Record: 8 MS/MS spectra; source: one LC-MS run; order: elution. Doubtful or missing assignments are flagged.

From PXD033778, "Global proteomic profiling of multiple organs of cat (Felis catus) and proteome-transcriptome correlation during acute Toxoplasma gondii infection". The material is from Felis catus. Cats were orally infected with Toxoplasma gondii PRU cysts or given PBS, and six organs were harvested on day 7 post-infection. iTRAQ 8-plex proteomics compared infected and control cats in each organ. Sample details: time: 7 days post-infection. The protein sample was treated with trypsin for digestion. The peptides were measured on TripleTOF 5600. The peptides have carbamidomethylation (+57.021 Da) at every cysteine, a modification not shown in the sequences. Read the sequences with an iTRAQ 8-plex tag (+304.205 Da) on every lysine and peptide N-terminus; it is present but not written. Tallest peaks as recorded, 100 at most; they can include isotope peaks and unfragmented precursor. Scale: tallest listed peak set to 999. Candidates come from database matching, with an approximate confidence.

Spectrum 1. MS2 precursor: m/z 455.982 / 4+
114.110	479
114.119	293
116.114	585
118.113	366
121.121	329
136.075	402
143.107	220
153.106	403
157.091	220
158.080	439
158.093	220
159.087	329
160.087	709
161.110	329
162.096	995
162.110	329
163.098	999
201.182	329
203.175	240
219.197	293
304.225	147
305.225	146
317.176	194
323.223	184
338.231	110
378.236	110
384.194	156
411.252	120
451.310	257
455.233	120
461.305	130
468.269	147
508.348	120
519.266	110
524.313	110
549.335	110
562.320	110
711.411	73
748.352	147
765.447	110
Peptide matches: unassigned

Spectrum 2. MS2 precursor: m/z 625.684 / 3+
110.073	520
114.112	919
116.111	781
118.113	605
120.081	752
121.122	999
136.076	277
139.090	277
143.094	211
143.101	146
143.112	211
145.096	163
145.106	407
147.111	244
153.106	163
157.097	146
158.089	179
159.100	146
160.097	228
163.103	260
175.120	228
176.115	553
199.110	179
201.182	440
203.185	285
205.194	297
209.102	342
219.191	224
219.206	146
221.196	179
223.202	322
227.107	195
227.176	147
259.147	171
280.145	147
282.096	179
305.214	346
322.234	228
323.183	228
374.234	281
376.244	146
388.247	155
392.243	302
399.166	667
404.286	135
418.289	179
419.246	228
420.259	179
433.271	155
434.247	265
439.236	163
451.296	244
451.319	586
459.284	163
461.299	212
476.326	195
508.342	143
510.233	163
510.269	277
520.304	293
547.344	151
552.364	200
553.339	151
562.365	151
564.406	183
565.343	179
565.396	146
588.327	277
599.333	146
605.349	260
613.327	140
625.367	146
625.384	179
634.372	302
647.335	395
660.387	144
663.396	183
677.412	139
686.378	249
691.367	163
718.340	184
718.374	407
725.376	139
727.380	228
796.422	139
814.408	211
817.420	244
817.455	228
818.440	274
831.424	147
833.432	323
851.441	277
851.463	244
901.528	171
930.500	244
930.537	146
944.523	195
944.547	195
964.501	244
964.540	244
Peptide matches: no reliable match

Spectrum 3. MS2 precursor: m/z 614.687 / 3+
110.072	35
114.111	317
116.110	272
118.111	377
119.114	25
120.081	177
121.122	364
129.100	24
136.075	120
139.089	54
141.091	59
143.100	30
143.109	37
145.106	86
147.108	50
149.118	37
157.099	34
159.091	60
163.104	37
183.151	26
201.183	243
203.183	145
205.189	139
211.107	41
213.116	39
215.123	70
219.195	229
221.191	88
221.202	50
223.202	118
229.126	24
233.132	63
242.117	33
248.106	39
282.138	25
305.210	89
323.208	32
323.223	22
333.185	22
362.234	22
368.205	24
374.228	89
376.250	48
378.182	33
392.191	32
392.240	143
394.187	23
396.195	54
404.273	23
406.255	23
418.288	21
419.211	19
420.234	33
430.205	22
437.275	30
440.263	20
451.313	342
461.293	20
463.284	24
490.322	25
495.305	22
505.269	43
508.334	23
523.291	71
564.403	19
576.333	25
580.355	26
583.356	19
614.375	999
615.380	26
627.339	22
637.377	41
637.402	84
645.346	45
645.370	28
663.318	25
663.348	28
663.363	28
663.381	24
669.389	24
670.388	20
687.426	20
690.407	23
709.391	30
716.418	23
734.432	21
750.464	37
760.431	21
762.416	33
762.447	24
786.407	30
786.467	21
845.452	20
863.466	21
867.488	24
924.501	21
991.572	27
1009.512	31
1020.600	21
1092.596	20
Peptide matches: {"SPSSVTGTALWK": "95%"}
Chemical formula: C69[13C]14H136N20[15N]2O24
Monoisotopic mass: 1841.0508 Da
Share of listed intensity explained: 34%
Cleavages seen: 8 of 11
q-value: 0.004
Protein match: Telomeric repeat-binding factor 2-interacting protein 1 (TERF2IP, A0ABI7W8C4)
Fragment matches:
114.111 tag reporter
116.110 tag reporter
118.111 tag reporter
119.114 tag reporter
121.122 tag reporter
159.091 immonium W
305.210 intact tag
392.240 b1
451.313 y1
461.293 a2
576.333 b3
637.402 y2
645.346 b4-H2O
663.363 b4
734.432 a5
750.464 y3
762.416 b5
845.452 b6-H2O
863.466 b6
1092.596 b9

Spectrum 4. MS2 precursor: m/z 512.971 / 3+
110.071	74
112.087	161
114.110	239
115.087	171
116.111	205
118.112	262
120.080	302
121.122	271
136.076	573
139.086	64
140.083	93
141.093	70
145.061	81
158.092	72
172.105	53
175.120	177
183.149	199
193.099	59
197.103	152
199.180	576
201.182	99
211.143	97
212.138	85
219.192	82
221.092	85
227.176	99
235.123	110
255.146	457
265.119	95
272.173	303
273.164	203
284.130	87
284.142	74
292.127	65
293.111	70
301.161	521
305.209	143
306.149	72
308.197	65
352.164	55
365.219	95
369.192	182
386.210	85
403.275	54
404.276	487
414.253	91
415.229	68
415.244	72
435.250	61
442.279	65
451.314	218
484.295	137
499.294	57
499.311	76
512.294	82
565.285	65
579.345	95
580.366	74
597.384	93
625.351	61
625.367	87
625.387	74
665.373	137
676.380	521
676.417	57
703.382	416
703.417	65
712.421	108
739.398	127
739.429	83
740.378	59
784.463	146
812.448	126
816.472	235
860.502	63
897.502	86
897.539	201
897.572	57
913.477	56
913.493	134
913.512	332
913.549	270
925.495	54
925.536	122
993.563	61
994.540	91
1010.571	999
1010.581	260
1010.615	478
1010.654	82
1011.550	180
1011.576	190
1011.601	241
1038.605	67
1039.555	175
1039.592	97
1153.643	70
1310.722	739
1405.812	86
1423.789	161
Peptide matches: unknown

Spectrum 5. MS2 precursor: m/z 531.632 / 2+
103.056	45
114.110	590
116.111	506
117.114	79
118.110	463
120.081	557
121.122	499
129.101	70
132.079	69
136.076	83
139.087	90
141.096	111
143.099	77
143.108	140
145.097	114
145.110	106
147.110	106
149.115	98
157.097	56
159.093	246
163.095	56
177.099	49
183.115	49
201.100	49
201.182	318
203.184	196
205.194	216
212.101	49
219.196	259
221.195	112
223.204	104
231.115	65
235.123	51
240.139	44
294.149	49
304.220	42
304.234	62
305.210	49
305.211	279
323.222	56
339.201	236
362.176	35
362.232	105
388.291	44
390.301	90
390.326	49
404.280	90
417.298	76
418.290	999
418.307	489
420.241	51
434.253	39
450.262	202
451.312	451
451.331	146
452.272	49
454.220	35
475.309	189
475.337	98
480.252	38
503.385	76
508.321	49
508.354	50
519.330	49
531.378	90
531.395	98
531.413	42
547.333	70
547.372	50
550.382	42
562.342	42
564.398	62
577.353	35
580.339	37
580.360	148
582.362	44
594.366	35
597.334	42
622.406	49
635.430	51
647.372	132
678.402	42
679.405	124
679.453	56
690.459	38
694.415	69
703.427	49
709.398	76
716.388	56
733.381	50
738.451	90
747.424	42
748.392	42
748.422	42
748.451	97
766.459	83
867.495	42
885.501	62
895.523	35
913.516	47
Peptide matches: no reliable match

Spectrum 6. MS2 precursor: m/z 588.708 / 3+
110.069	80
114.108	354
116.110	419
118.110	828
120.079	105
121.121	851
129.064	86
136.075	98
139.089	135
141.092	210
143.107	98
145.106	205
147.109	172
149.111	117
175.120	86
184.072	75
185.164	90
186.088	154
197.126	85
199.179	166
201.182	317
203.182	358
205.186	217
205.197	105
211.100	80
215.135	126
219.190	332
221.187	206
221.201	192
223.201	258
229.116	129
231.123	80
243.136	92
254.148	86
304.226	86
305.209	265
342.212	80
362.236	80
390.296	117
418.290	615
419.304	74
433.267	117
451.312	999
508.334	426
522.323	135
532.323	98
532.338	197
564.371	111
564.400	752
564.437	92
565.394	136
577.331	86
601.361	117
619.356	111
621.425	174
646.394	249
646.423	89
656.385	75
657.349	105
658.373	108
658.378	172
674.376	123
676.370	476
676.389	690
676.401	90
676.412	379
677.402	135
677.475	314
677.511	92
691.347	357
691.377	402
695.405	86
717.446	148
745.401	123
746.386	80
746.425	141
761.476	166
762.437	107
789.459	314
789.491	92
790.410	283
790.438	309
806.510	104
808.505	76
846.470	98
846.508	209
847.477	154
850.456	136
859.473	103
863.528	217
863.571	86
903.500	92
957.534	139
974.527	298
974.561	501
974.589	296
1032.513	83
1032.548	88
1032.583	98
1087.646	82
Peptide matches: {"LNSGLGQLILK": "98%"}
Chemical formula: C66[13C]14H142N20[15N]2O21
Monoisotopic mass: 1763.1130 Da
Share of listed intensity explained: 37%
Cleavages seen: 9 of 10
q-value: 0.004
Protein match: Actin binding LIM protein 1 (ABLIM1, A0ABI7WTD5)
Fragment matches:
114.108 tag reporter
116.110 tag reporter
118.110 tag reporter
121.121 tag reporter
390.296 a1
418.290 b1
451.312 y1
532.338 b2
564.400 y2
601.361 b3-H2O
658.378 b4-H2O
676.389 b4
677.475 y3
761.476 a5
789.491 b5
846.508 b6
957.534 b7-NH3
974.561 b7
1087.646 b8

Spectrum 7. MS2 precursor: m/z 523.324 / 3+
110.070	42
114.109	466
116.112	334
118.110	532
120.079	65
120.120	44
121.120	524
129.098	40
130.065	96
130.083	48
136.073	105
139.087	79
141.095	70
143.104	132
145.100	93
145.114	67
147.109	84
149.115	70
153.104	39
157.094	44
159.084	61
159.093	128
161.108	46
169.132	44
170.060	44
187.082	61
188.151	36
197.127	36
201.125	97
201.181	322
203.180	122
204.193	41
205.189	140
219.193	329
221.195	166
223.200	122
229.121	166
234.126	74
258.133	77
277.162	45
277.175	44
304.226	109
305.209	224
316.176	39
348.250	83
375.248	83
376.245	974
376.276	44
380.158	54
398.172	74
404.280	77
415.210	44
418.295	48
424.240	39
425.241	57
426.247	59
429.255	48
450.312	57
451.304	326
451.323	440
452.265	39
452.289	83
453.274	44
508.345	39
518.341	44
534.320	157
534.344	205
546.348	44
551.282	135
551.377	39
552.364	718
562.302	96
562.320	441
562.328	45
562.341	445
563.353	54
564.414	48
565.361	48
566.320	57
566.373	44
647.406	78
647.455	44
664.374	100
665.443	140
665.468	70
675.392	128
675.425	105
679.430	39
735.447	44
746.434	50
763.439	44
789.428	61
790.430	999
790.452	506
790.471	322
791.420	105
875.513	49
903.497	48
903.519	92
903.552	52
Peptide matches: {"AWIDILTK": "90%"}
Chemical formula: C60[13C]14H122N16[15N]2O18
Monoisotopic mass: 1566.9595 Da
Share of listed intensity explained: 44%
Cleavages seen: 7 of 7
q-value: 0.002
Protein match: RAS p21 protein activator 3 (RASA3, A0ABI7YIZ0)
Fragment matches:
114.109 tag reporter
116.112 tag reporter
118.110 tag reporter
120.120 tag reporter
121.120 tag reporter
159.093 immonium W
305.209 intact tag
348.250 a1
376.245 b1
451.323 y1
534.344 a2
552.364 y2
562.328 b2
647.406 a3
665.443 y3
675.425 b3
790.430 b4
903.519 b5

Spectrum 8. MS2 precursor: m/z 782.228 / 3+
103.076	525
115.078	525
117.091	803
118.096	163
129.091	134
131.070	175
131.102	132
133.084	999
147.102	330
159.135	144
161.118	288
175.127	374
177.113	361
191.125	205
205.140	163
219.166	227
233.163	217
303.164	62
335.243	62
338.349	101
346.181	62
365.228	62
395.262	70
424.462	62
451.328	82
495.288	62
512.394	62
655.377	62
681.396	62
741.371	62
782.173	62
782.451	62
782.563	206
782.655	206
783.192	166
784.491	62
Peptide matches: no confident match